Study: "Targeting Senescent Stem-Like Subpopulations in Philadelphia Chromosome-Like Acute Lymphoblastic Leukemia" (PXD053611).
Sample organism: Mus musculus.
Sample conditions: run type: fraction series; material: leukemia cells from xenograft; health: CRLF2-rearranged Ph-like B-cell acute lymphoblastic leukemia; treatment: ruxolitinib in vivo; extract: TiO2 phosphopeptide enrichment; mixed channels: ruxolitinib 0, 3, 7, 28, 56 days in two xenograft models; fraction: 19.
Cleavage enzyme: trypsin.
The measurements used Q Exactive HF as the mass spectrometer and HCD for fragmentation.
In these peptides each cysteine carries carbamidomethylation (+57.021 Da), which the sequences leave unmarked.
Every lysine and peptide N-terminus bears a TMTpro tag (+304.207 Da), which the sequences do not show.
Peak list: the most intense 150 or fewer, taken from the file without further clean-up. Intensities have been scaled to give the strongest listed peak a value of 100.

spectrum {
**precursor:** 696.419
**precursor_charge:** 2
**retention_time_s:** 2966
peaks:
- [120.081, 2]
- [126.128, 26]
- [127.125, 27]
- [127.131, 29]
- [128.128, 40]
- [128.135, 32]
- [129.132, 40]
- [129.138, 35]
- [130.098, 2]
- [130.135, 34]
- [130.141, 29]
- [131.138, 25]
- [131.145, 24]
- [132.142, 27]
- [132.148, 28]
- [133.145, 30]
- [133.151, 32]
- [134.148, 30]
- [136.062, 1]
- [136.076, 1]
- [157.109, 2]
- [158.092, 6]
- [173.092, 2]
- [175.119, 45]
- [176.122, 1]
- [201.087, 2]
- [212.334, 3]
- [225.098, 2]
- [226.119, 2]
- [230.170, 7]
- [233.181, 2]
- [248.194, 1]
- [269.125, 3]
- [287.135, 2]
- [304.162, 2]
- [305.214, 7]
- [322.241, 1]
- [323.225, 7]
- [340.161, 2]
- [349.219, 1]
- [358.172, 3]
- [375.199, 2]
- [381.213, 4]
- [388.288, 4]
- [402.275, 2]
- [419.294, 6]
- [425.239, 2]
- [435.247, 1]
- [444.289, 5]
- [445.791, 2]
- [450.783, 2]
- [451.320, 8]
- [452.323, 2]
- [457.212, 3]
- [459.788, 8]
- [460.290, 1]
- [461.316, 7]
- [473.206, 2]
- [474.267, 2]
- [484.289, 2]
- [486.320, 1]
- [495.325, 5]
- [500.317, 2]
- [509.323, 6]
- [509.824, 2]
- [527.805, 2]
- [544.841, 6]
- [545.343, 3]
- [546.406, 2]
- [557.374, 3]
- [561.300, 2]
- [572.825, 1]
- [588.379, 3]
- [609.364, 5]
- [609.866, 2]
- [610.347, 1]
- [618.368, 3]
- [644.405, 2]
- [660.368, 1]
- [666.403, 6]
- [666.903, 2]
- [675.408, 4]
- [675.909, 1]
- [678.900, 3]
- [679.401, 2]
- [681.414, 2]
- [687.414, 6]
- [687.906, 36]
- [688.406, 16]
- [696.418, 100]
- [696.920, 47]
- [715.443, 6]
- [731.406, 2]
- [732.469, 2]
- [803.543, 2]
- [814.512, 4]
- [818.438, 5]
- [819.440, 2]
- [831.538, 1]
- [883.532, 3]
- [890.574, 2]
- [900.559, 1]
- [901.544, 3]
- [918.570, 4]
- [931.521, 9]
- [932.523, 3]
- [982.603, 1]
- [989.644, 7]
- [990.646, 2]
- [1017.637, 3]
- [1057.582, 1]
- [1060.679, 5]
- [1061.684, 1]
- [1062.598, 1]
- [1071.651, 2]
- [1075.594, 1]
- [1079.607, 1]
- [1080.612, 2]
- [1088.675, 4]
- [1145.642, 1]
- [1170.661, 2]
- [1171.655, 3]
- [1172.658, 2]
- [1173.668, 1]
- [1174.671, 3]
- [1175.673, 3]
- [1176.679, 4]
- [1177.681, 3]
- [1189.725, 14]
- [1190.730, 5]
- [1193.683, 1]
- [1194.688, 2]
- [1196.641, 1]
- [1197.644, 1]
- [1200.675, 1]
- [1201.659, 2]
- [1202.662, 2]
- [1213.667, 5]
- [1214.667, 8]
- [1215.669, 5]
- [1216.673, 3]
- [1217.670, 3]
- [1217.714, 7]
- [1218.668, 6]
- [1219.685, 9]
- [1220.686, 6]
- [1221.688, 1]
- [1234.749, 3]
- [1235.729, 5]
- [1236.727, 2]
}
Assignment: RISAVSVAQ(deam)R
Certainty: 0.99
Share of listed intensity explained: 81%
Backbone bonds with an ion: 9 of 9
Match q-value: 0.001
Measured neutral mass: 1390.823 Da
Stretches of unproven order: none
Ion assignments:
reporter ion	126.128
reporter ion	127.125
reporter ion	127.131
reporter ion	128.128
reporter ion	128.135
reporter ion	129.132
reporter ion	129.138
reporter ion	130.135
reporter ion	130.141
reporter ion	131.138
reporter ion	131.145
reporter ion	132.142
reporter ion	132.148
reporter ion	133.145
reporter ion	133.151
reporter ion	134.148
y(1)-H2O	157.109
y(1)-NH3	158.092
int AQ(deam)-CO	173.092
y(1)	175.119
y(1) isotope	176.122
int AQ(deam)	201.087
y(2)-NH3	287.135
y(2)	304.162
cleaved tag	305.214
y(3)-NH3	358.172
y(3)	375.199
b(6)-H2O 2+	450.783
b(6) 2+	459.788
b(6) 2+ isotope	460.290
b(1)	461.316
y(4)	474.267
b(7)-H2O 2+	500.317
b(7) 2+	509.323
b(7) 2+ isotope	509.824
b(8) 2+	544.841
b(8) 2+ isotope	545.343
a(2)	546.406
b(2)-NH3	557.374
y(5)	561.300
b(9) 2+	609.364
b(9) 2+ isotope	609.866
b(3)-NH3	644.405
y(6)	660.368
precursor-H2O 2+	687.414
precursor-NH3 2+	687.906
precursor-NH3 2+ isotope	688.406
precursor 2+	696.418
precursor 2+ isotope	696.920
b(4)-NH3	715.443
y(7)	731.406
b(4)	732.469
a(5)	803.543
b(5)-NH3	814.512
y(8)	818.438
y(8) isotope	819.440
b(5)	831.538
a(6)	890.574
b(6)-H2O	900.559
b(6)-NH3	901.544
b(6)	918.570
y(9)	931.521
y(9) isotope	932.523
a(7)	989.644
a(7) isotope	990.646
b(7)	1017.637
a(8)	1060.679
a(8) isotope	1061.684
b(8)-NH3	1071.651
b(8)	1088.675
a(9)	1189.725
a(9) isotope	1190.730
b(9)	1217.714